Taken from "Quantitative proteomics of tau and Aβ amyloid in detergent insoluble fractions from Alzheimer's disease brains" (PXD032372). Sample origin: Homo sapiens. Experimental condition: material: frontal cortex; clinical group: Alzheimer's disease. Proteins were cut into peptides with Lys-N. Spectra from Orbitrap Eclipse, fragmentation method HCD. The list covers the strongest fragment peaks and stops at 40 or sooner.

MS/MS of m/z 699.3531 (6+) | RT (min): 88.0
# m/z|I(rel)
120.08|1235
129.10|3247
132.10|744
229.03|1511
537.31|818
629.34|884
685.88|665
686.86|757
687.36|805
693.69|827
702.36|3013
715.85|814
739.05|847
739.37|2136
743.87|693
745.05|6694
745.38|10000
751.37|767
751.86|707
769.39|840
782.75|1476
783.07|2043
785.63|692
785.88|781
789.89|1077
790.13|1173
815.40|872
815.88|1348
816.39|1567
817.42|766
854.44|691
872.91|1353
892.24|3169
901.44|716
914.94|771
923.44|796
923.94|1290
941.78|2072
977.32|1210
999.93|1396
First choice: KLQEEM[Oxidation]LQREEAENTLQSFRQDVDNASLARLDLER
Probability: 0.90
Other possibilities: none found
Modifications: oxidation on M6
Theoretical neutral mass: 4190.0662 Da
Explained intensity: 50%
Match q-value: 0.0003
Protein: Vimentin (VIM, P08670)
Residues: 188-222
Species: Homo sapiens
Matched peaks: imm F 120.08 | y11 2+ 629.34 | y12 2+ 686.86 | y18 3+ 702.36 | b11 2+ 715.85 | y19 3+ 745.05 | y19 3+ isotope 745.38 | b12 2+ 751.37 | y20 3+ 782.75 | b13 2+ 815.88 | y22 3+ 854.44 | b14 2+ 872.91 | b15-NH3 2+ 914.94 | b15 2+ 923.44 | b15 2+ isotope 923.94